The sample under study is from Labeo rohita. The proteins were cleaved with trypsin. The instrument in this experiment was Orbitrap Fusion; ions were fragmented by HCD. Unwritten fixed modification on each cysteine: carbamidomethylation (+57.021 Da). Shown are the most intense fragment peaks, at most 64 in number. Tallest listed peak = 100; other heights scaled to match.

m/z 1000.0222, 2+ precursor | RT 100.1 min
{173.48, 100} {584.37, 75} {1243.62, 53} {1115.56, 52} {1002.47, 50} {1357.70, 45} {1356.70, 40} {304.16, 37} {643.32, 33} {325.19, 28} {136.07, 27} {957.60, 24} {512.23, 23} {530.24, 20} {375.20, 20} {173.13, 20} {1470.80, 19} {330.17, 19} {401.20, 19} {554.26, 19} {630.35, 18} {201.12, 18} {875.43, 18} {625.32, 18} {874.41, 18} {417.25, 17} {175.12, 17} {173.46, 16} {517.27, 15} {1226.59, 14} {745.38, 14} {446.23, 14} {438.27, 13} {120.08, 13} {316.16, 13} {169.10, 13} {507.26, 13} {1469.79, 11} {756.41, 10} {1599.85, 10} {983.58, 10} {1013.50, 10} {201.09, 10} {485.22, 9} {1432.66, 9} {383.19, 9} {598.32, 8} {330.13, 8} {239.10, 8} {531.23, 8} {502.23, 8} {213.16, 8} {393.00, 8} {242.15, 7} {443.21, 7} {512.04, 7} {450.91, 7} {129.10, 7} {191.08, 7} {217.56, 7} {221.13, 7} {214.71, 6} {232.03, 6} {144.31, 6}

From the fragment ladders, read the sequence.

From precursor m/z 1000.0222 and charge 2+, the neutral mass comes to 1998.030 Da.

Series: y; read from: C-terminus; start: water plus a proton (19.018):
y1 175.12: +156.10 = R
y2 304.16: +129.04 = E
y3 375.20: +71.04 = A
y4 446.23: +71.03 = A
y5 517.27: +71.04 = A
y6 630.35: +113.08 = L/I
y7 745.38: +115.03 = D
y8 874.41: +129.03 = E
y9 1002.47: +128.06 = Q
y10 1115.56: +113.09 = L/I
y11 1243.62: +128.06 = Q
y12 1356.70: +113.08 = L/I
y13 1469.79: +113.09 = L/I
Subtract the last y ion from the whole peptide (MH+): 529.25 = a gap, not read here

b series, N-terminal residue first, counted from a proton (1.007):
b2 201.12: +200.11 = maybe L/I + S, or T + V; order not shown
b3 330.17: +129.05 = E
b4 401.20: +71.03 = A
b5 530.24: +129.04 = E
b6 643.32: +113.08 = L/I
b7 756.41: +113.09 = L/I

Combined: [gap 200.11]EAELLQLQEDLAAAER. These steps give only the mass of each gap. L = Leu or Ile.

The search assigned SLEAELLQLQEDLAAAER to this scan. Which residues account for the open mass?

- SL: calculated 200.116, observed 200.11
Total: 1998.027 Da calculated, 1998.030 Da from the precursor.

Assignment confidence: secure, 99%
Fragment matches:
ion	m/z
y11	1243.62
y10	1115.56
y9	1002.47
y12 M+1	1357.70
y12	1356.70
y2	304.16
b6	643.32
b5-H2O	512.23
b5	530.24
y3	375.20
a2	173.13
b3	330.17
b4	401.20
y6	630.35
b2	201.12
b6-H2O	625.32
y8	874.41
y1	175.12
y5	517.27
y11-NH3	1226.59
y7	745.38
y4	446.23
y13	1469.79
b7	756.41
int(EA)	201.09
b4-H2O	383.19
int(EAE)	330.13
int(LQ)	242.15
int(LEAE)	443.21